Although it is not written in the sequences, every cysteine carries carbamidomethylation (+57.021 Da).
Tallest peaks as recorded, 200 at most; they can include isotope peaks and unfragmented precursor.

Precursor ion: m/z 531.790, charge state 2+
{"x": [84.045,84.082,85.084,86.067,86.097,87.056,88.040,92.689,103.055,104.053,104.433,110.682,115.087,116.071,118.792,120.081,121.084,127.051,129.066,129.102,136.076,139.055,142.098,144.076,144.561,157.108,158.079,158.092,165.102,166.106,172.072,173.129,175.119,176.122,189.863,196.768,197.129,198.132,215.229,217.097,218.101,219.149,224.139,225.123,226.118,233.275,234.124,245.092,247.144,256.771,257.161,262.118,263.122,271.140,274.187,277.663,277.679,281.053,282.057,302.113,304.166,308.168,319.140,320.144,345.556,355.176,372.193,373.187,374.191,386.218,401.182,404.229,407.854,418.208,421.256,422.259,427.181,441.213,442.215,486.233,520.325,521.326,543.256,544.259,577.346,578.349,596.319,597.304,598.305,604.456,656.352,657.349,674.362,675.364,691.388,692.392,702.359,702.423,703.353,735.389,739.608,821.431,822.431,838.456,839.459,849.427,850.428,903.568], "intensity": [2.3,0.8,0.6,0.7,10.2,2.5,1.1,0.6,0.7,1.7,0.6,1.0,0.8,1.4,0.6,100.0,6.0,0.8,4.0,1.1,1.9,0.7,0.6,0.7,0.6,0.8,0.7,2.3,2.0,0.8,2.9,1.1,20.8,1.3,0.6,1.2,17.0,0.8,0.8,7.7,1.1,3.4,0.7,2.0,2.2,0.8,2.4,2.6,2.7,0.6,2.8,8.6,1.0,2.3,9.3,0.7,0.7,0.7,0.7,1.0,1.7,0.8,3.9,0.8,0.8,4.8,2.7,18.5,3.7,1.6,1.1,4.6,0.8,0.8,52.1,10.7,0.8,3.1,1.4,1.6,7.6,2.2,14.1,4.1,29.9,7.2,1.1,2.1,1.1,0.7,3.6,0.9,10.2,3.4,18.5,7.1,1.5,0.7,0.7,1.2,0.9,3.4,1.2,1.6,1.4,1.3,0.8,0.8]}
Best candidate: [Gln->pyro-Glu]-QIFNGVFVR (prob. 0.99)
PTMs: cyclisation to pyroglutamate on the N-terminus
Chemical formula: C51H75N13O12
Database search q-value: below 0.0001
Source protein: Large ribosomal subunit protein uL30 (RL7, E6ZIM6)
Observed mass: 1061.565 Da
Ions assigned: [(84.05, "a1"), (86.10, "imm. L/I"), (87.06, "imm. N"), (120.08, "imm. F"), (121.08, "imm. F M+1"), (144.08, "int. NG-CO"), (157.11, "y1-H2O"), (158.09, "y1-NH3"), (172.07, "int. NG"), (175.12, "y1"), (176.12, "y1 M+1"), (197.13, "a2"), (198.13, "a2 M+1"), (219.15, "int. VF-CO"), (225.12, "b2"), (234.12, "int. FN-CO"), (247.14, "int. VF"), (257.16, "y2-NH3"), (262.12, "int. FN"), (263.12, "int. FN M+1"), (271.14, "int. NGV"), (274.19, "y2"), (304.17, "int. GVF"), (319.14, "int. FNG"), (320.14, "int. FNG M+1"), (372.19, "b3"), (404.23, "y3-NH3"), (418.21, "int. FNGV"), (421.26, "y3"), (422.26, "y3 M+1"), (486.23, "b4"), (520.33, "y4"), (521.33, "y4 M+1"), (543.26, "b5"), (544.26, "b5 M+1"), (577.35, "y5"), (578.35, "y5 M+1"), (674.36, "y6-NH3"), (675.36, "y6-NH3 M+1"), (691.39, "y6"), (692.39, "y6 M+1"), (821.43, "y7-NH3"), (822.43, "y7-NH3 M+1"), (838.46, "y7"), (839.46, "y7 M+1")]

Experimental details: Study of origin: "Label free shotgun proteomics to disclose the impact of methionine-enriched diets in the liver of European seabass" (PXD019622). Sample origin: Dicentrarchus labrax. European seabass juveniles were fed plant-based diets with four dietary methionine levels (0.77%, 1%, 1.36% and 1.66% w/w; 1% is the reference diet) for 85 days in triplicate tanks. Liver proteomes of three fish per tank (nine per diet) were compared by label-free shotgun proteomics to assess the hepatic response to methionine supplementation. Sample details: material: liver; time: 85 days of feeding. Digestion of the proteins employed trypsin. The experiment used Q Exactive as its mass spectrometer.